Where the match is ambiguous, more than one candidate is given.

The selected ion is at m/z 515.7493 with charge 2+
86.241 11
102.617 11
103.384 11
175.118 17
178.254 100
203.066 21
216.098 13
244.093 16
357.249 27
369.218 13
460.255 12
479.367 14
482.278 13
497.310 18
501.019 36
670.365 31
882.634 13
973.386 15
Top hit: SDSASTAHVR
Conf.: probable, 90%
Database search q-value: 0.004
Measured neutral mass: 1029.484 Da
Residues the ladder does not order: S1-D2, S3-A4, S5-T6, A7-V9
Ions assigned:
175.118 y1
203.066 b2
482.278 y4
670.365 y6

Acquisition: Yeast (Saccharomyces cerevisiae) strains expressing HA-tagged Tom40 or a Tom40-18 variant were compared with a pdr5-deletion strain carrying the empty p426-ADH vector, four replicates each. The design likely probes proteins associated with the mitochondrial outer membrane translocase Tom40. Recorded for this sample: organism: Saccharomyces cerevisiae. Proteolytic enzyme: trypsin. Fragmentation type: HCD.